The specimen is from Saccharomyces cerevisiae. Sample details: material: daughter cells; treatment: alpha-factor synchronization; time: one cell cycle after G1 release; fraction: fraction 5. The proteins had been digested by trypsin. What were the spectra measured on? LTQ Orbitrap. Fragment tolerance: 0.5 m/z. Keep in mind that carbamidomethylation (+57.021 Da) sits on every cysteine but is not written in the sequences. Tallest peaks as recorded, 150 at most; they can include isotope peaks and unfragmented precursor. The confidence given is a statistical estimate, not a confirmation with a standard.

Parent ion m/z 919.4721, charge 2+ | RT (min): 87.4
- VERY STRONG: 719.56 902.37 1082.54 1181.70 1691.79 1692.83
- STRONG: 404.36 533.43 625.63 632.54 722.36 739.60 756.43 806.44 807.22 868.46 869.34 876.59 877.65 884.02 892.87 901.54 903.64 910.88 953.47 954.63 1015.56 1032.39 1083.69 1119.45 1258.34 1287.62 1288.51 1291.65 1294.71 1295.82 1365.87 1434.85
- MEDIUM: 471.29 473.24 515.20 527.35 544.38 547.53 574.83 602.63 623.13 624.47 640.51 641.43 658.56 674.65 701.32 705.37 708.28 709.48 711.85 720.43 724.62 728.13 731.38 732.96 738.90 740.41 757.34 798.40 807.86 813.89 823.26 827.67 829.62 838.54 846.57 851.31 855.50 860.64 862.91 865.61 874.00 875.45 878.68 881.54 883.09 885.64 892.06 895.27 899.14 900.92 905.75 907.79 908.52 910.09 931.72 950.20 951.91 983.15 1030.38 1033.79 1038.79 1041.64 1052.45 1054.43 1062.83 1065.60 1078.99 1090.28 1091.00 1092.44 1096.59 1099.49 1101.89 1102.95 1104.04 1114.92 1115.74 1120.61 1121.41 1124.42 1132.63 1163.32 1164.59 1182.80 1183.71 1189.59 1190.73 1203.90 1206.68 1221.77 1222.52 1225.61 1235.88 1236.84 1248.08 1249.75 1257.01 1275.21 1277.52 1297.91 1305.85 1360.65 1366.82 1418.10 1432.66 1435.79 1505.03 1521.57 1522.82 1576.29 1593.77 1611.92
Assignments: y4 (404.36) | y5 (533.43) | y6 (632.54) | y7 (719.56) | y8 (806.44) | y9 (953.47) | y10 (1082.54) | y11 (1181.70) | y12 (1294.71) | y13 (1365.87) | b4 (473.24) | b5 (544.38) | b7 (756.43) | b8 (885.64) | b9 (1032.39) | b10 (1119.45) | b11 (1206.68) | b12 (1305.85) | b13 (1434.85) | b14 (1521.57) | b16 (1691.79) | y7-H2O (701.32) | y15-NH3 (1593.77) | b5-NH3 (527.35) | b9-NH3 (1015.56) | b11-NH3 (1189.59) | b12-H2O (1287.62) | y7 M+1 (720.43) | b7 M+1 (757.34) | y9 M+1 (954.63) | y10 M+1 (1083.69) | b10 M+1 (1120.61) | y11 M+1 (1182.80) | b12-H2O M+1 (1288.51) | y12 M+1 (1295.82) | y13 M+1 (1366.82) | b13 M+1 (1435.79)
Candidates:
  NLNMALVEFSSVESAVK, probability 99%
Precursor mass error: +0.3 ppm | Bond coverage: 12 of 16 | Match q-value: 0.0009 | Neutral mass: 1836.930 Da